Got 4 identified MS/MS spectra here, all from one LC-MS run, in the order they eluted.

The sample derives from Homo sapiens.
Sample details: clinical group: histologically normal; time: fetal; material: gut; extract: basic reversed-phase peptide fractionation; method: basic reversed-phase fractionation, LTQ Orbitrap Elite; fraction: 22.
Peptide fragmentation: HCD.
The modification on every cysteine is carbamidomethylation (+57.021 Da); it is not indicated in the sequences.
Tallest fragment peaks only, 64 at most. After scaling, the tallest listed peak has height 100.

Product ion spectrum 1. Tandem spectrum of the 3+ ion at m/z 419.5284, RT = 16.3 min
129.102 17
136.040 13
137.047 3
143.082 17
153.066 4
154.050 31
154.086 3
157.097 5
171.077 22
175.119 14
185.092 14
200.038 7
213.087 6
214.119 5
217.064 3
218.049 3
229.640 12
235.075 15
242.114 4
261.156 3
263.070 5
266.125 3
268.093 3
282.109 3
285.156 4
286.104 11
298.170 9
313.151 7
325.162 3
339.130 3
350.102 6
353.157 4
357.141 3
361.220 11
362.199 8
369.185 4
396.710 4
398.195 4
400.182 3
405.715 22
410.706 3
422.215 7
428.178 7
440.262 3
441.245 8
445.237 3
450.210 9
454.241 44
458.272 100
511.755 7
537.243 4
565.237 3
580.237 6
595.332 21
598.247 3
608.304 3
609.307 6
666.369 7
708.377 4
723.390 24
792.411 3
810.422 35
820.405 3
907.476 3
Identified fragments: y1 (175.119); y3 (361.220); y4 (458.272); y4²⁺ (229.640); y5 (595.332); y5²⁺ (298.170); y6 (666.369); y7 (723.390); y7²⁺ (362.199); y8 (810.422); y8²⁺ (405.715); y9 (907.476); y9²⁺ (454.241); y10²⁺ (511.755); b2 (235.075); b3 (350.102); y4-H2O (440.262); y4-NH3 (441.245); y8-H2O (792.411); y8-H2O²⁺ (396.710); y9-H2O²⁺ (445.237); b2-CH4SO (171.077); b2-H2O (217.064); b3-CH4SO (286.104); b7-CH4SO (598.247); precursor-CH4SO³⁺ (398.195); internal PS-CO (157.097); internal PS (185.092); internal DP (213.087); internal PSG (242.114); internal M[+15.9949]D (263.070); internal GAH (266.125); internal PSGA (313.151); internal SGAH (353.157); internal DPSG (357.141); internal PSGAH (450.210)
Sequences that fit: {"SM[+15.9949]DPSGAHPSVR": 0.99}
PTMs: oxidation on M2
Share of listed intensity explained: 73%
Backbone bonds with an ion: 9 of 11
Protein match: KH domain-containing, RNA-binding, signal transduction-associated protein 1 (KHDRBS1, Q07666)
Precursor neutral mass: 1255.563 Da

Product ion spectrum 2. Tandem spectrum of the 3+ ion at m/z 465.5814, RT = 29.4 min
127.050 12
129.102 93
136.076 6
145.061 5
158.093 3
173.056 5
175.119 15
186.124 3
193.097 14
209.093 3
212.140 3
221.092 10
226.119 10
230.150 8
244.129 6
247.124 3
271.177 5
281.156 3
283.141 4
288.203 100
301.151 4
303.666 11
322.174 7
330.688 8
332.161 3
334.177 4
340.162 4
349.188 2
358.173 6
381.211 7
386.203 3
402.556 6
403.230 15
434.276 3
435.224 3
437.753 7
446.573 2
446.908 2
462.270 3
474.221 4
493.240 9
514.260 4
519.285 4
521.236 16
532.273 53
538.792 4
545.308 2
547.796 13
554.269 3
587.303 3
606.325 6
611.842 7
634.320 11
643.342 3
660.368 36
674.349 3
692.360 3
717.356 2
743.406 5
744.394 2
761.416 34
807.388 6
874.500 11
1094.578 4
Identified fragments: y1 (175.119); y2 (288.203); y3 (403.230); y4 (532.273); y5 (660.368); y5²⁺ (330.688); y6 (761.416); y6²⁺ (381.211); y7 (874.500); y7²⁺ (437.753); y8²⁺ (519.285); y9 (1094.578); y9²⁺ (547.796); y10²⁺ (611.842); y11³⁺ (446.573); b2 (173.056); b3 (301.151); b4 (358.173); b5 (521.236); b6 (634.320); b10²⁺ (554.269); y1-NH3 (158.093); y2-NH3 (271.177); y3-NH3 (386.203); y4-H2O (514.260); y5-NH3 (643.342); y5-NH3²⁺ (322.174); y6-H2O (743.406); y6-NH3 (744.394); y9-H2O²⁺ (538.792); b3-H2O (283.141); b4-H2O (340.162); b7-H2O (717.356); a2 (145.061); a5 (493.240); a6 (606.325); internal KG (186.124); internal GY-CO (193.097); internal TK-H2O (212.140); internal GY (221.092); internal TK (230.150); internal DK (244.129); internal GYL (334.177); internal KGY (349.188); internal GYLT (435.224); internal KGYL (462.270); internal TKED (474.221); Imm-Y (136.076); y11³⁺+i (446.908)
Sequences that fit: {"GDKGYLTKEDLR": 0.99}
PTMs: none
Share of listed intensity explained: 75%
Backbone bonds with an ion: 11 of 11
Protein match: Protein S100-A10 (S100A10, P60903)
Precursor neutral mass: 1393.722 Da

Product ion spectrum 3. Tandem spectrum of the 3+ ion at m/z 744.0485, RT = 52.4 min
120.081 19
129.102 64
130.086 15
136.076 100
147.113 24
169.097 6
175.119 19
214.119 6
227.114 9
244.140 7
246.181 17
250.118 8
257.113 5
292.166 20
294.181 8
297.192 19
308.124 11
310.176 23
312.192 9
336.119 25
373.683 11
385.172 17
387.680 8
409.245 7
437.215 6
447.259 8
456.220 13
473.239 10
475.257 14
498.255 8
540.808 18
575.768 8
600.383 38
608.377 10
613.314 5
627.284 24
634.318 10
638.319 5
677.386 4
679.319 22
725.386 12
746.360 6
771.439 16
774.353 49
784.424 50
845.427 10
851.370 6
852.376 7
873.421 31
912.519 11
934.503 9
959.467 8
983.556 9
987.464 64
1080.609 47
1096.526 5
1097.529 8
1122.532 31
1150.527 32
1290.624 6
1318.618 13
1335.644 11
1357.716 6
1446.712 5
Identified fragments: y1 (147.113); y2 (310.176); y3 (473.239); y6 (784.424); y7 (912.519); y8 (983.556); y9 (1080.609); y9²⁺ (540.808); y11 (1357.716); b2 (244.140); b4 (456.220); b6 (627.284); b7 (774.353); b7²⁺ (387.680); b8 (873.421); b8²⁺ (437.215); b9 (987.464); b10 (1150.527); b10²⁺ (575.768); b12 (1318.618); b13 (1446.712); y1-H2O (129.102); y1-NH3 (130.086); y2-H2O (292.166); b2-NH3 (227.114); a7 (746.360); a8 (845.427); a9 (959.467); a10 (1122.532); a12 (1290.624); internal PA (169.097); internal VN (214.119); internal PTL-H2O (294.181); internal PAK (297.192); internal PTL (312.192); internal PTLY (475.257); internal PAKPTL (608.377); internal PTLYY (638.319); Imm-F (120.081); Imm-Y (136.076)
Sequences that fit: {"SRPDNGFVNYPAKPTLYYK": 0.99}
PTMs: none
Share of listed intensity explained: 74%
Backbone bonds with an ion: 13 of 18
Protein match: Beta-2-glycoprotein 1 (APOH, P02749)
Precursor neutral mass: 2229.124 Da

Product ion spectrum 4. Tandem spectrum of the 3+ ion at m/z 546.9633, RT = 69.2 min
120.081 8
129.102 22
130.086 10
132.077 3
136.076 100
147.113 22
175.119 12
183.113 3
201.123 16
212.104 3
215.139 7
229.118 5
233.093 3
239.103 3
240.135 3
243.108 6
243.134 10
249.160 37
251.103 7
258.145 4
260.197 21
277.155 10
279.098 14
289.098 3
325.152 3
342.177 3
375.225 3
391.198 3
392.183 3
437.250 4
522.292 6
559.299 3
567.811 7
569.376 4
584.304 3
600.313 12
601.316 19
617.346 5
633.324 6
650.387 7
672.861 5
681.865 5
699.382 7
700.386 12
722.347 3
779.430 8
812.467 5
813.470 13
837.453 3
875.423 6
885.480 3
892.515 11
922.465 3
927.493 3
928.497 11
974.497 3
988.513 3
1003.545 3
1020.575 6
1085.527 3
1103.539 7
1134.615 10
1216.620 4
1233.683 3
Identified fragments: y1 (147.113); y2 (260.197); y3 (375.225); y4 (522.292); y5 (650.387); y6 (779.430); y7 (892.515); y8 (1020.575); y9 (1134.615); y9²⁺ (567.811); y10 (1233.683); y10²⁺ (617.346); y11²⁺ (681.865); b2 (277.155); b9²⁺ (559.299); y1-H2O (129.102); y1-NH3 (130.086); y8-NH3 (1003.545); y11-H2O²⁺ (672.861); a2 (249.160); internal EV-CO (201.123); internal LE-CO (215.139); internal EV (229.118); internal EK-H2O (240.135); internal NQ (243.108); internal LE (243.134); internal EK (258.145); internal VNQ (342.177); internal KFD (391.198); Imm-F (120.081); Imm-Y (136.076)
Sequences that fit: {"YLEVNQLEKFDIK": 0.99}
PTMs: none
Share of listed intensity explained: 66%
Backbone bonds with an ion: 11 of 12
Protein match: Lumican (LUM, P51884)
Precursor neutral mass: 1637.868 Da